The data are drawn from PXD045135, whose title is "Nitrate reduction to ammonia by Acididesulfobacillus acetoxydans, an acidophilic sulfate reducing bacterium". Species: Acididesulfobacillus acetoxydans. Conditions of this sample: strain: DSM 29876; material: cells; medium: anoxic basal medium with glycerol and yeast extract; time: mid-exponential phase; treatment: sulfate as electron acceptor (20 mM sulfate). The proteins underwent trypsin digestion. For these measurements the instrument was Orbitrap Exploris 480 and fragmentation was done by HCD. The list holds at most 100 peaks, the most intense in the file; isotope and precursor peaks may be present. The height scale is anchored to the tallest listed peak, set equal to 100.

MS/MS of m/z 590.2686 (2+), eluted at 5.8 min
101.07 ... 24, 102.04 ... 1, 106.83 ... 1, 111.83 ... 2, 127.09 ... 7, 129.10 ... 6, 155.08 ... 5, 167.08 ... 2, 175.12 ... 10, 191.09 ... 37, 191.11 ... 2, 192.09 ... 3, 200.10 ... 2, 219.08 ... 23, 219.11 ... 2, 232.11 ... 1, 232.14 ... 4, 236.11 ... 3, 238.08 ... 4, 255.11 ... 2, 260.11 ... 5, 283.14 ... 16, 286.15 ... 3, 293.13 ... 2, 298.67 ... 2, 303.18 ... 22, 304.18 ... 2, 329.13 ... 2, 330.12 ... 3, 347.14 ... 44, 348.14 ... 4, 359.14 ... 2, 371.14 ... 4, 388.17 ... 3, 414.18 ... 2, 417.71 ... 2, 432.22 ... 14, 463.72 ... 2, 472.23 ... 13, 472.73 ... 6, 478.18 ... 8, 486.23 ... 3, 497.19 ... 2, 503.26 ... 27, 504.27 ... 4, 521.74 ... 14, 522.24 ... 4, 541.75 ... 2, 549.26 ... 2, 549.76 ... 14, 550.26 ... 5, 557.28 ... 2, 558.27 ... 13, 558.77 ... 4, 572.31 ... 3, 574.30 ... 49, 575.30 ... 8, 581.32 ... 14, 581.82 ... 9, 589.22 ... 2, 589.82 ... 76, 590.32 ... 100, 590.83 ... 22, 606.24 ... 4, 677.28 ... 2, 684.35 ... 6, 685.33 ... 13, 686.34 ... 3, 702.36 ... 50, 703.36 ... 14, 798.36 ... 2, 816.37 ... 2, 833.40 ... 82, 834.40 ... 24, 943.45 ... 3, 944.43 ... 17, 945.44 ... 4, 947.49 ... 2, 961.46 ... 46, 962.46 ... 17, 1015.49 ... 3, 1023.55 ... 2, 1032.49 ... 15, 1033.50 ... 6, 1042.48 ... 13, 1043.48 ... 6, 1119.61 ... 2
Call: M(+15.99)AQMQAAEQR, 99%
Modifications: oxidation on M1 | Molecular formula: C45H78N16O17S2 | Monoisotopic mass: 1178.5172 Da | Precursor mass error: +4.6 ppm | Protein: Ketoisovalerate oxidoreductase subunit VorB (DEACI_0621, A0A8S0Y1U5) | Location: 228-237 | Species: Acididesulfobacillus acetoxydans | Precursor neutral mass: 1178.523 Da | Order taken from the database: none
What each peak is: y(1) +R = 175.12, y(2) +Q = 303.18, y(3) +E = 432.22, y(4) +A = 503.26, y(5) +A = 574.30, y(6) +Q = 702.36, y(7) +M = 833.40, y(8) +Q = 961.46, y(9) +A = 1032.49, b(2) +M(+15.99)A = 219.08, b(3) +Q = 347.14, b(4) +M = 478.18, b(5) +Q = 606.24, b(6) +A = 677.28, y(2)-NH3 = 286.15, y(4)-NH3 = 486.23, y(5)-NH3 = 557.28, y(6)-H2O = 684.35, y(6)-NH3 = 685.33, y(7)-NH3 = 816.37, y(8)-H2O = 943.45, y(8)-NH3 = 944.43, y(8)-H2O(2+) = 472.23, b(2)-CH4SO = 155.08, b(3)-CH4SO = 283.14, b(3)-H2O = 329.13, b(3)-NH3 = 330.12, b(4)-CH4SO = 414.18, a(2) = 191.09, parent-CH4SO(2+) = 558.27, AQ internal = 200.10, QM-CO internal = 232.11, QM internal = 260.11, imm Q = 101.07, a(2) M+1 = 192.09, y(2) M+1 = 304.18, b(3) M+1 = 348.14, y(8)-H2O(2+) M+1 = 472.73, y(4) M+1 = 504.27, parent-CH4SO(2+) M+1 = 558.77, y(5) M+1 = 575.30, y(6) M+1 = 703.36, y(7) M+1 = 834.40, y(8)-NH3 M+1 = 945.44, y(8) M+1 = 962.46, y(9) M+1 = 1033.50